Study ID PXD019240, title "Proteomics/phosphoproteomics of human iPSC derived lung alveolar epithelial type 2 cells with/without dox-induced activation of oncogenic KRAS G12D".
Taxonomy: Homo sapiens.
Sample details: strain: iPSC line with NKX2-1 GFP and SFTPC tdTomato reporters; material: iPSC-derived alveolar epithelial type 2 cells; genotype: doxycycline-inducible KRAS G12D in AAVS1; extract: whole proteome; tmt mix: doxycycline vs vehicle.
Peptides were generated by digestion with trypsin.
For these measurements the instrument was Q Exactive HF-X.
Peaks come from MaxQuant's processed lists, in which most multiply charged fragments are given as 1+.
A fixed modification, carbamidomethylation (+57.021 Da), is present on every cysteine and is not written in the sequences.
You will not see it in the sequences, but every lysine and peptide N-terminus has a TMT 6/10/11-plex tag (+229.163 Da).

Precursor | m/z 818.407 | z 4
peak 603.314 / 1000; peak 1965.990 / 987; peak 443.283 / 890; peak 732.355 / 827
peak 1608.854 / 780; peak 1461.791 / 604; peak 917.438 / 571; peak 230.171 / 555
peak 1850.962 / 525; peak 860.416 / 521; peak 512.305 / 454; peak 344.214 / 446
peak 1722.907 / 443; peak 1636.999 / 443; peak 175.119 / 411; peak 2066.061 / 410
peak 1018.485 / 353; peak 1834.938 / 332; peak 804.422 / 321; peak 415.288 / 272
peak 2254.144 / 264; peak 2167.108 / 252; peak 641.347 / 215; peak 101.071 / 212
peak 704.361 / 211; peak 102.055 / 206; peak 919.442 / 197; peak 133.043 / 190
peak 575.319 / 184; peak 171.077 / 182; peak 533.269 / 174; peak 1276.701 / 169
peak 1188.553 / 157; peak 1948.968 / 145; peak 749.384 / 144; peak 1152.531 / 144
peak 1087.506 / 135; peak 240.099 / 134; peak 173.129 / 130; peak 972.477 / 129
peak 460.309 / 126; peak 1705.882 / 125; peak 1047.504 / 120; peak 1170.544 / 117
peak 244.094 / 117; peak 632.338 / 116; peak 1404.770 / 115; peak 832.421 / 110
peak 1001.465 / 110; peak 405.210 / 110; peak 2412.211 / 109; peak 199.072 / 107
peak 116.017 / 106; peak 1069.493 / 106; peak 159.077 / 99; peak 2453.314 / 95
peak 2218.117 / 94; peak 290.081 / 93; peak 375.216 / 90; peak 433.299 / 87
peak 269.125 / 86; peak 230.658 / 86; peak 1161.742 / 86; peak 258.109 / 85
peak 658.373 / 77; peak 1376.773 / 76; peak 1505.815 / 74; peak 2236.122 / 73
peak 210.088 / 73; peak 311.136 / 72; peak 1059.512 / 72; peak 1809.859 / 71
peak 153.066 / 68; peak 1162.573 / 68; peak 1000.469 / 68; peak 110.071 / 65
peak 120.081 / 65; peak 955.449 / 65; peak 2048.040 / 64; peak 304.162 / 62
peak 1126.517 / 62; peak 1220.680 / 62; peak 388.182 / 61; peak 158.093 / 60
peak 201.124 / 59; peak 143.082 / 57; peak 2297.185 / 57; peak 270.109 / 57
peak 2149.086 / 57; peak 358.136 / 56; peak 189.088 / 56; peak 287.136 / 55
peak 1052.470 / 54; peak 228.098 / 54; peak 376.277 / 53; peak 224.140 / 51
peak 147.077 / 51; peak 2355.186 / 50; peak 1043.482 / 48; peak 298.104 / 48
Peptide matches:
  NVCEQGTSTVDQNFGKQDATVQTER - 0.99
Modified residues: only the fixed ones; Bond coverage: 21 of 24; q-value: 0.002; From protein: TP53-binding protein 1 (TP53BP1, Q12888); Measured neutral mass: 3269.599 Da
Assignments:
* 101.071 = imm(Q)
* 102.055 = imm(E)
* 120.081 = imm(F)
* 133.043 = imm(C(cam))
* 158.093 = y1-17
* 159.077 = int(GT)
* 171.077 = int(TS-18)
* 173.129 = int(TV-28)
* 175.119 = y1
* 189.088 = int(TS)
* 201.124 = int(TV)
* 230.171 = intact tag
* 240.099 = int(EQ-18)
* 244.094 = int(DQ)
* 258.109 = int(EQ)
* 287.136 = y2-17
* 290.081 = int(CE)
* 304.162 = y2
* 344.214 = b1
* 358.136 = int(DQN)
* 388.182 = y3-17
* 405.210 = y3
* 415.288 = a2
* 443.283 = b2
* 533.269 = y4
* 575.319 = a3
* 603.314 = b3
* 632.338 = y5
* 658.373 = int(GKQD)
* 704.361 = a4
* 732.355 = b4
* 804.422 = y7
* 832.421 = a5
* 860.416 = b5
* 917.438 = b6
* 919.442 = y8
* 1000.469 = b7-18
* 1001.465 = b7-17
* 1018.485 = b7
* 1047.504 = y9
* 1087.506 = b8-18
* 1188.553 = b9-18
* 1404.770 = y10
* 1461.791 = y11
* 1608.854 = y12
* 1705.882 = y13-17
* 1722.907 = y13
* 1850.962 = y14
* 1948.968 = y15-17
* 1965.990 = y15
* 2048.040 = y16-17
* 2149.086 = y17-17
* 2236.122 = y18-17